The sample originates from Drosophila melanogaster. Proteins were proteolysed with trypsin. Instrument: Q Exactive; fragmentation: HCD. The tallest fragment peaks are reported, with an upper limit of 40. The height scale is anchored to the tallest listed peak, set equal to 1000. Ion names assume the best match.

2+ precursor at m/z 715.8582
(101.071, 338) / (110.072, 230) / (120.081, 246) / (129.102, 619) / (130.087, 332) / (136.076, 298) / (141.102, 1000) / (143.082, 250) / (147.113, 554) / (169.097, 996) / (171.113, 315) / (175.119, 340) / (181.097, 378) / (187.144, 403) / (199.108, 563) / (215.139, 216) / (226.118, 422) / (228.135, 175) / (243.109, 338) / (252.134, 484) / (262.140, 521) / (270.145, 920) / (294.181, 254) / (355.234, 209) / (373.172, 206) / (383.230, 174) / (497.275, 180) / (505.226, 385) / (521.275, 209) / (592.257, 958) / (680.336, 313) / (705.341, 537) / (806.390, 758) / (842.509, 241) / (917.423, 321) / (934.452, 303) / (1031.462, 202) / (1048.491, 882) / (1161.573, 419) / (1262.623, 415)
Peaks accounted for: 141.102: a2, 169.097: b2, 592.257: y5, 270.145: b3, 1048.491: y9, 806.390: y7, 129.102: y1-H2O, 199.108: PT internal, 147.113: y1, 705.341: y6, 262.140: y2, 252.134: b3-H2O, 1161.573: y10, 1262.623: y11, 187.144: TL-CO internal, 505.226: y4, 181.097: PT-H2O internal, 101.071: imm. Q, 243.109: NQ internal, 130.087: y1-NH3, 917.423: y8-NH3, 171.113: PT-CO internal, 680.336: y12++, 934.452: y8, 215.139: TL internal, 355.234: a4, 373.172: y3-H2O, 1031.462: y9-NH3, 497.275: b5, 228.135: LN internal, 383.230: b4
Suggested sequence: APTLNQTLSNEDK
Certainty: confident
Alternative assignments: none found
Formula: C59H99N17O24; Calculated monoisotopic mass: 1429.7049 Da; Error: -2.1 ppm; Cleavages seen: 11 of 12; Observed mass: 1429.702 Da